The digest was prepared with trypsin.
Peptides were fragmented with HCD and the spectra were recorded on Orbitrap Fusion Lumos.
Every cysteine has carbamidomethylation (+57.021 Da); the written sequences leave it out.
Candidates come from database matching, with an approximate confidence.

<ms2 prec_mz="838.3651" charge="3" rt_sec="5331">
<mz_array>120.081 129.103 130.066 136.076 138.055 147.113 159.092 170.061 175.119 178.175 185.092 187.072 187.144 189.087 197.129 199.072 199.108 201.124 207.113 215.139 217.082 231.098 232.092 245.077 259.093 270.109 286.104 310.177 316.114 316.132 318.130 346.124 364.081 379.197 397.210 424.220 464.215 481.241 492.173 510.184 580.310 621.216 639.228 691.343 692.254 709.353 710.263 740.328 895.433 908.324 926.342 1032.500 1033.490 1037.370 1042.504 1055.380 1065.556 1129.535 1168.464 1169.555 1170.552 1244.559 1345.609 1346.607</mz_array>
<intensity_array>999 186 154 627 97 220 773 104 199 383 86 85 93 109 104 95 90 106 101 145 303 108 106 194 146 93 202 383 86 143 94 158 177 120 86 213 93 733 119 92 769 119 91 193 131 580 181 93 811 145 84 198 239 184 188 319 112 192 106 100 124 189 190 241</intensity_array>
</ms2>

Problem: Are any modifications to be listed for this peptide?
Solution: No, none to report.

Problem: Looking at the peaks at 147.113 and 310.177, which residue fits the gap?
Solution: The spacing of 163.064 matches tyrosine (Y), whose residue mass is 163.063.

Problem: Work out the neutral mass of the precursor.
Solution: Taking the proton mass 1.00728 off the m/z and then multiplying by 3 gives 2512.073 Da.

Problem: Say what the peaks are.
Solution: immonium F 120.081; y7 895.433; immonium W 159.092; y5 580.310; y4 481.241; immonium Y 136.076; y6 709.353; y2 310.177; b10 1055.380; int(SE) 217.082; y11 iso1 1346.607; y1 147.113; y3 424.220; int(DE) 245.077; y6-18 691.343; y9 1129.535; y11 1345.609; y10 1244.559; y8 1042.504; y1-18 129.103; b10-18 1037.370; b7 710.263; int(SEE) 346.124; int(EE) 259.093; int(IT) 215.139; b9-18 908.324; int(WE) 316.132; b7-18 692.254; b5-18 492.173; b6-18 621.216; int(SE-28) 189.087; int(EE-28) 231.098; b3 232.092; b11 1168.464; int(IT-18) 197.129; int(SE-18) 199.072; y4-17 464.215; int(IT-28) 187.144; b5 510.184; b6 639.228; int(DEA) 316.114; b9 926.342

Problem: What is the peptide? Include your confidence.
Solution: SGSYDEASEEITDSFWEVGNYK
Probability: 0.99

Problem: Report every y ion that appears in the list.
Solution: y1, y2, y3, y4, y5, y6, y7, y8, y9, y10 and y11.

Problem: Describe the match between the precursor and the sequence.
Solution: Calculation gives m/z 838.3591, hence an error of +7.2 ppm.

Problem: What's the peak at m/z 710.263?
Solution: The annotation at m/z 710.263 is b7, which stands for the first 7 residues (SGSYDEA), charge 1+.